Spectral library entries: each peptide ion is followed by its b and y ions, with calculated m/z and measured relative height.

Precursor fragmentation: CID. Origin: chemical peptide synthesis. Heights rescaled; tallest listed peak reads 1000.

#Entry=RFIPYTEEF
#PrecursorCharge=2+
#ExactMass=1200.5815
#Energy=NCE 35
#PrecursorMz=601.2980
m/z          abundance    annotation
295.129      60           y2
304.177      20           b2
389.716      80           b6²⁺
417.261      1000         b3
424.171      30           y3
454.237      30           b7²⁺
518.759      420          b8²⁺
525.219      70           y4
677.377      150          b5
778.425      150          b6
785.335      800          y6
907.467      280          b7
1036.510     360          b8

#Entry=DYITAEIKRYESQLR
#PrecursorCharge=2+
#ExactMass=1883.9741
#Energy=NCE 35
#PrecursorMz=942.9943
m/z          abundance    annotation
503.294      110          y4
545.798      10           b9²⁺
596.844      90           y9²⁺
632.336      20           y5
693.309      20           b6
696.883      20           y11²⁺
747.407      20           y12²⁺
795.400      100          y6
803.949      30           y13²⁺
855.938      20           b14²⁺
885.481      1000         y14²⁺
934.488      100          b8
951.501      10           y7
1090.589     20           b9
1382.695     90           b11
1710.870     30           b14

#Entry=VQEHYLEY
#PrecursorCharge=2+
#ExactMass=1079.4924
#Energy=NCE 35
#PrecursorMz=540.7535
m/z          abundance    annotation
182.081      330          y1
228.134      50           b2
311.124      50           y2
385.695      30           b6²⁺
424.208      20           y3
427.190      30           y6²⁺
450.217      390          b7²⁺
491.219      20           y7²⁺
494.236      50           b4
587.271      20           y4
657.299      50           b5
724.330      20           y5
770.383      400          b6
853.373      110          y6
899.426      1000         b7
981.431      10           y7

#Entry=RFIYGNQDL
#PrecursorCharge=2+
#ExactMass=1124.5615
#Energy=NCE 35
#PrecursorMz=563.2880
m/z          abundance    annotation
247.129      170          y2
304.177      40           b2
375.187      80           y3
376.198      20           b6²⁺
417.261      810          b3
440.227      100          b7²⁺
489.230      350          y4
497.741      1000         b8²⁺
546.252      530          y5
580.324      420          b4
637.346      90           b5
709.315      550          y6
751.389      150          b6
822.399      40           y7
879.447      330          b7
994.474      190          b8

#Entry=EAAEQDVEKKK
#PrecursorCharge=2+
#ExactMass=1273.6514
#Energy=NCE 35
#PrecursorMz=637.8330
m/z          abundance    annotation
275.208      308          y2
401.167      154          b4
403.303      539          y3
437.753      154          y7²⁺
502.275      154          y8²⁺
529.225      308          b5
532.345      231          y4
537.793      923          y9²⁺
564.780      461          b10²⁺
573.312      1000         y10²⁺
631.414      461          y5
743.321      77           b7
746.441      539          y6
872.363      385          b8
874.499      692          y7
1000.458     154          b9
1003.542     231          y8
1074.579     154          y9
1128.553     692          b10

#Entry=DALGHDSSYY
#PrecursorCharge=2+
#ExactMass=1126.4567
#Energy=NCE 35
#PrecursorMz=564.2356
m/z          abundance    annotation
182.081      320          y1
187.071      20           b2
300.155      30           b3
345.145      140          y2
432.177      30           y3
471.204      140          y8²⁺
473.699      160          b9²⁺
506.722      10           y9²⁺
609.263      10           b6
696.295      60           b7
783.327      190          b8
828.316      100          y7
941.400      50           y8
946.390      1000         b9

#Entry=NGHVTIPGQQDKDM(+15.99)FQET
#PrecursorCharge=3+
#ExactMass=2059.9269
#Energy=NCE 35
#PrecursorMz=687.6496
m/z          abundance    annotation
249.108      27           y2
309.131      27           b3
377.167      27           y3
408.199      27           b4
452.735      40           b9²⁺
509.247      13           b5
516.765      53           b10²⁺
524.235      40           y4
574.278      27           b11²⁺
579.243      27           y9²⁺
622.331      280          b6
638.326      93           b12²⁺
643.272      53           y10²⁺
671.271      40           y5
720.309      187          y12²⁺
769.357      320          b14²⁺
776.405      13           b8
786.297      13           y6
842.891      360          b15²⁺
904.464      27           b9
906.920      1000         b16²⁺
914.392      27           y7
971.442      347          b17²⁺
1029.419     27           y8
1157.478     27           y9

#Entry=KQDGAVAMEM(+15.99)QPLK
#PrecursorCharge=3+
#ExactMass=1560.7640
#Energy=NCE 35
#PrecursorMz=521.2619
m/z          abundance    annotation
215.108      10           b4²⁺
260.197      20           y2
300.161      30           b6²⁺
316.675      20           y5²⁺
335.680      240          b7²⁺
357.250      280          y3
372.188      30           b3
381.197      70           y6²⁺
401.200      160          b8²⁺
446.717      330          y7²⁺
465.721      150          b9²⁺
482.236      300          y8²⁺
485.308      150          y4
500.246      200          b5
531.770      20           y9²⁺
539.239      150          b10²⁺
595.799      30           y11²⁺
599.315      390          b6
603.268      270          b11²⁺
632.344      260          y5
651.794      30           b12²⁺
653.312      20           y12²⁺
670.352      530          b7
708.336      1000         b13²⁺
717.342      30           y13²⁺
761.386      500          y6
801.392      90           b8
892.427      220          y7
930.435      20           b9
963.464      50           y8

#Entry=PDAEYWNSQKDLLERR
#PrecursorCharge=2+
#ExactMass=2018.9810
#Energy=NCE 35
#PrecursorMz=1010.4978
m/z          abundance    annotation
331.220      20           y2
686.431      160          y5
722.886      20           y11²⁺
801.458      30           y6
804.418      170          y12²⁺
868.939      10           y13²⁺
876.352      10           b7
904.458      1000         y14²⁺
923.442      20           b15²⁺
1219.538     20           b10
1334.565     110          b11
1689.776     20           b14
1845.877     20           b15

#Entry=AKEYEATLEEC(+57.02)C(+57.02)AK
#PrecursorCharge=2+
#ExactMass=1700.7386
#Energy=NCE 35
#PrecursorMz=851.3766
m/z          abundance    annotation
329.182      100          b3
378.181      60           y3
397.190      10           b7²⁺
492.245      110          b4
538.211      260          y4
621.288      210          b5
667.254      400          y5
687.289      20           y11²⁺
692.325      270          b6
742.805      20           b12²⁺
751.811      20           y12²⁺
778.324      130          b13²⁺
793.373      190          b7
796.296      820          y6
815.858      230          y13²⁺
906.457      350          b8
909.380      620          y7
1010.428     1000         y8
1035.499     250          b9
1081.465     960          y9
1164.542     170          b10
1210.508     470          y10
1324.573     60           b11
1373.571     500          y11
1484.603     140          b12
1502.614     490          y12
1555.640     70           b13

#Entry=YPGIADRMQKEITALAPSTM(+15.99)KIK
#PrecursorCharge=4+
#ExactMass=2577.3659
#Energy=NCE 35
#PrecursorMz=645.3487
m/z          abundance    annotation
241.807      10           y6³⁺
260.197      30           y2
261.123      50           b2
268.167      30           y4²⁺
318.145      30           b3
359.211      10           y10³⁺
362.207      10           y6²⁺
387.201      20           b7²⁺
388.292      10           y3
392.893      40           y11³⁺
410.733      540          y7²⁺
430.588      10           y12³⁺
431.229      40           b4
446.252      100          y8²⁺
452.721      20           b8²⁺
468.243      10           b12³⁺
473.602      20           y13³⁺
502.266      50           b5
516.750      60           b9²⁺
525.605      20           b14³⁺
535.327      50           y4
538.313      80           y10²⁺
558.987      50           y15³⁺
563.299      150          b15³⁺
580.798      170          b10²⁺
586.978      250          b16³⁺
588.836      140          y11²⁺
602.667      110          y16³⁺
617.293      200          b6
619.329      100          b17³⁺
636.375      160          y5
648.340      10           b18³⁺
654.701      60           y17³⁺
682.023      20           b19³⁺
693.043      100          y18³⁺
701.861      90           b12²⁺
709.900      70           y13²⁺
716.722      480          y19³⁺
723.407      170          y6
731.034      80           b20³⁺
752.385      100          b13²⁺
754.417      120          y20³⁺
773.394      1000         b7
787.903      150          b14²⁺
805.775      270          y22³⁺
811.427      100          b22³⁺
820.460      750          y7
837.977      40           y15²⁺
844.445      320          b15²⁺
879.964      400          b16²⁺
891.497      120          y8
903.497      80           y16²⁺
904.435      20           b8
972.006      10           b18²⁺
981.547      20           y17²⁺
1004.581     40           y9
1032.493     50           b9
1075.618     20           y10
1160.588     20           b10

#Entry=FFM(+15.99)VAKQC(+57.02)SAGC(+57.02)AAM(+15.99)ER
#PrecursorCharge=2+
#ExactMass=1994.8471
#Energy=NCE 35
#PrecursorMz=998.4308
m/z          abundance    annotation
593.271      125          y5
612.285      250          b5
777.845      125          y14²⁺
810.323      500          y7
851.362      250          y15²⁺
868.439      250          b7
881.360      250          y8
968.392      375          y9
1128.423     625          y10
1186.538     125          b10
1256.482     1000         y11
1384.577     375          y12
1455.614     250          y13

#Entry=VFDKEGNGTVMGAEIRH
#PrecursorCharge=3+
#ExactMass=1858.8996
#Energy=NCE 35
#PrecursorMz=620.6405
m/z          abundance    annotation
213.135      10           y3²⁺
247.144      50           b2
277.656      30           y4²⁺
312.178      60           y2
313.174      30           y5²⁺
341.685      90           y6²⁺
362.171      80           b3
395.690      10           b7²⁺
407.205      200          y7²⁺
424.201      10           b8²⁺
425.262      250          y3
456.740      170          y8²⁺
474.725      30           b9²⁺
490.266      60           b4
507.263      40           y9²⁺
524.259      80           b10²⁺
535.774      60           y10²⁺
554.305      310          y4
589.779      130          b11²⁺
592.796      130          y11²⁺
625.342      30           y5
653.808      40           b13²⁺
676.330      110          b6
682.363      910          y6
685.828      120          y13²⁺
718.330      50           b14²⁺
749.875      220          y14²⁺
774.872      30           b15²⁺
790.373      60           b7
807.389      620          y15²⁺
813.404      590          y7
847.394      60           b8
852.922      1000         b16²⁺
880.923      110          y16²⁺
912.472      100          y8
948.442      140          b9
1047.510     210          b10
1178.551     30           b11

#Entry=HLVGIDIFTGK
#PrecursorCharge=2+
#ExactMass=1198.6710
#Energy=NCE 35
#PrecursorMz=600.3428
m/z          abundance    annotation
204.134      20           y2
251.150      520          b2
305.182      50           y3
340.684      20           y6²⁺
350.219      100          b3
407.240      20           b4
452.250      50           y4
475.271      10           y9²⁺
498.779      20           b9²⁺
520.324      60           b5
527.290      20           b10²⁺
531.813      10           y10²⁺
565.334      180          y5
635.351      130          b6
680.361      80           y6
748.435      40           b7
793.445      20           y7
850.467      400          y8
895.504      50           b8
949.535      1000         y9
996.551      40           b9
1053.573     30           b10
1062.619     140          y10